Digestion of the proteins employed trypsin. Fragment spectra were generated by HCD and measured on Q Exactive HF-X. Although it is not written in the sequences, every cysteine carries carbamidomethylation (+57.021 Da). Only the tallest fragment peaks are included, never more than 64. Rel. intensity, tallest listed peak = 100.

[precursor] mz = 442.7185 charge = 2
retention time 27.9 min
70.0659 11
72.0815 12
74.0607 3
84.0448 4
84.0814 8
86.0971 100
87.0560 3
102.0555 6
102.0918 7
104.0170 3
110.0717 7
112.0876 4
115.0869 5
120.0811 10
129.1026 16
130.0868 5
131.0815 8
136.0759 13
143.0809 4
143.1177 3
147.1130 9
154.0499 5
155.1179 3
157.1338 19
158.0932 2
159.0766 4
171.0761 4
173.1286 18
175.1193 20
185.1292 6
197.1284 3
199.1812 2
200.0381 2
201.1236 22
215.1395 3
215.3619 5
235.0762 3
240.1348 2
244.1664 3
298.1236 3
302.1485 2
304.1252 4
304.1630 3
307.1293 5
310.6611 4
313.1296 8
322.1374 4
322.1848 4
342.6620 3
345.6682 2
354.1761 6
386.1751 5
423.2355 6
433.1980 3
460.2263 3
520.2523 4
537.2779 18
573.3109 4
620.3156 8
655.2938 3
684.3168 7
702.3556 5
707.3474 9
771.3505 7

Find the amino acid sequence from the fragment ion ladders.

The neutral mass calculated from the precursor m/z 442.7185 and charge 2+ is 883.422 Da.

y series, C-terminal residue first, counted from water plus a proton (19.018):
y1 175.1193: +156.1015 = R
y2 322.1848: +147.0655 = F
y3 423.2355: +101.0507 = T
y4 537.2779: +114.0424 = N
y5 684.3168: +147.0389 = M(+15.99)
y6 771.3505: +87.0337 = S
Delta mass, final y ion to intact peptide (MH+): 113.08 = L/I

The peptide that matches is LSM(ox)NTFR, with a calculated mass of 883.422 Da. The masses do not tell L from I, so that choice is not read from the ladders.

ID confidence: 99%
Fragment matches:
m/z 74.06: immonium T
m/z 86.10: immonium L/I
m/z 87.06: immonium N
m/z 112.09: immonium R-NH3
m/z 120.08: immonium F
m/z 158.09: y1-NH3
m/z 173.13: a2
m/z 175.12: y1
m/z 201.12: b2
m/z 235.08: internal SM(ox)
m/z 310.66: y5-CH4SO(2+)
m/z 322.18: y2
m/z 342.66: y5(2+)
m/z 354.18: y6-CH4SO(2+)
m/z 386.18: y6(2+)
m/z 423.24: y3
m/z 520.25: y4-NH3
m/z 537.28: y4
m/z 620.32: y5-CH4SO
m/z 684.32: y5
m/z 707.35: y6-CH4SO
m/z 771.35: y6